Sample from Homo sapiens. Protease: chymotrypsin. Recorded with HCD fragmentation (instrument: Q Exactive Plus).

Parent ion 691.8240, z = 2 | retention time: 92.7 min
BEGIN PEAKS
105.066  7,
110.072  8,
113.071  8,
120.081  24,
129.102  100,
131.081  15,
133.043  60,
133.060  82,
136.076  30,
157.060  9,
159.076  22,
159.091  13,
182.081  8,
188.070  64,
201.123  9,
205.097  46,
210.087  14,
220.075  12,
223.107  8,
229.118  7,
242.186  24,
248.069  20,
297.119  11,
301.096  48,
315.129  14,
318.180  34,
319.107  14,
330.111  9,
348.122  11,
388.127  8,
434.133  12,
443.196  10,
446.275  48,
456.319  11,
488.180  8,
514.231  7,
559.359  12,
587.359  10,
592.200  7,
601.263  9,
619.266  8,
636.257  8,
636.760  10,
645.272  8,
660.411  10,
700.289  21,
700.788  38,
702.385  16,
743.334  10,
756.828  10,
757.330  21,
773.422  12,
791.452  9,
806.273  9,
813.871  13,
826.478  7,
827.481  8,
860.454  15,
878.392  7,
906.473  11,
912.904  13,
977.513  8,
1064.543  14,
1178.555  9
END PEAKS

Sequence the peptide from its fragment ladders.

A precursor at m/z 691.8240 with charge 2+ means a neutral mass of 1381.633 Da.

y series | from C-terminus | start H2O + H+ (19.018):
y1 205.097: +186.079 = W
y2 318.180: +113.083 = L/I
y3 446.275: +128.095 = K
y4 559.359: +113.084 = L/I
y5 660.411: +101.052 = T
y6 791.452: +131.041 = M
y7 906.473: +115.021 = D
y8 977.513: +71.040 = A
y9 1064.543: +87.030 = S
Last y -> MH+ (whole peptide): 318.10 = a gap, not read here

Reading the b ions from the N-terminus, with a proton (1.007) as the start:
b2 159.076: +158.069 = a gap, perhaps A + S, or G + T
b3 319.107: +160.031 = C(+57.02)
b? 592.200: +273.093 = a gap, perhaps S + W
b? 1178.555: +586.355 = a gap, not read here
The gap from the last b ion to the whole peptide (MH+, less water) is 186.08, which corresponds to W

Partial sequence: [158.069 Da]C[Carbamidomethyl]SADMTLKLW. L stands for leucine or isoleucine, which have the same mass.

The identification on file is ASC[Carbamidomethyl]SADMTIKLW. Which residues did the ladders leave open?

AS weighs 158.069, for the gap of 158.069.
Whole peptide: calculated 1381.637 Da, measured 1381.633.

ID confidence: secure
What each peak is: 131.081 (a2) | 133.043 (Imm-C(cam)) | 159.076 (b2) | 159.091 (Imm-W) | 205.097 (y1) | 301.096 (b3-H2O) | 318.180 (y2) | 319.107 (b3) | 330.111 (int(DMT-H2O)) | 348.122 (int(DMT)) | 388.127 (b4-H2O) | 434.133 (int(C[Carbamidomethyl]SAD)) | 446.275 (y3) | 456.319 (int(TIKL)) | 559.359 (y4) | 592.200 (b6) | 660.411 (y5) | 791.452 (y6) | 806.273 (b8-H2O) | 906.473 (y7) | 977.513 (y8) | 1064.543 (y9) | 1178.555 (b11)